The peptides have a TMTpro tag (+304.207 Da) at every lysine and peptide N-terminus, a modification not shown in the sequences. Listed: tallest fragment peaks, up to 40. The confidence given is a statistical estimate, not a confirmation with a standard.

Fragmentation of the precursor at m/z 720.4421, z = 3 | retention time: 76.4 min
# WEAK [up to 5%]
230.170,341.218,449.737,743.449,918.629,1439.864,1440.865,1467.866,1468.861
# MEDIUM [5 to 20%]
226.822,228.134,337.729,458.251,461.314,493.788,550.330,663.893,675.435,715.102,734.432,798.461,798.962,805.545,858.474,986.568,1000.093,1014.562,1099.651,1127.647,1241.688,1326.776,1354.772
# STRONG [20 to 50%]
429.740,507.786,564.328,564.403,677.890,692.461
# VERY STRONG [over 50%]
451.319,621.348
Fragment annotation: 228.134 [int IN]; 341.218 [int INL]; 429.740 [b_5^2+]; 449.737 [b_6-NH3^2+]; 451.319 [y_1]; 458.251 [b_6^2+]; 461.314 [b_1]; 507.786 [b_7^2+]; 564.328 [b_8^2+]; 564.403 [y_2]; 621.348 [b_9^2+]; 675.435 [y_3-NH3]; 677.890 [b_10^2+]; 692.461 [y_3]; 734.432 [b_11^2+]; 743.449 [b_4]; 798.461 [b_12^2+]; 798.962 [b_12^2+ isotope]; 805.545 [y_4]; 858.474 [b_5]; 918.629 [y_5]; 986.568 [a_7]; 1014.562 [b_7]; 1099.651 [a_8]; 1127.647 [b_8]; 1241.688 [b_9]; 1326.776 [a_10]; 1354.772 [b_10]; 1439.864 [a_11]; 1440.865 [a_11 isotope]; 1467.866 [b_11]; 1468.861 [b_11 isotope]
Peptide: RPANDGVINLIQIK 99%
Monoisotopic mass: 2158.3083 Da
Mass error: -1.8 ppm
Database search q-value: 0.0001
Source protein: Putative pilus assembly transmembrane protein (PilQ, Q6MRH2)
Observed mass: 2158.304 Da
Residues whose order the peaks leave open: P2-N4

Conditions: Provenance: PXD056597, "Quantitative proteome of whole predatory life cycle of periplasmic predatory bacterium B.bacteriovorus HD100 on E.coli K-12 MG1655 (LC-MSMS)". Organism of origin: Bdellovibrio bacteriovorus HD100. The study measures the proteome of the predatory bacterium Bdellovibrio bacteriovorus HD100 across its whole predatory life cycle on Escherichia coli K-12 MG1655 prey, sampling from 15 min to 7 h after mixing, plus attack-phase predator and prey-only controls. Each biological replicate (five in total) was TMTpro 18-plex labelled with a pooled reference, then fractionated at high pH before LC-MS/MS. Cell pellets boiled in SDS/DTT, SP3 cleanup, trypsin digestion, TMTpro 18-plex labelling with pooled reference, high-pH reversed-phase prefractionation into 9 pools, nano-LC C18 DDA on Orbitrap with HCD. The peptides come from proteins digested with trypsin. Source instrument: Orbitrap Fusion Lumos.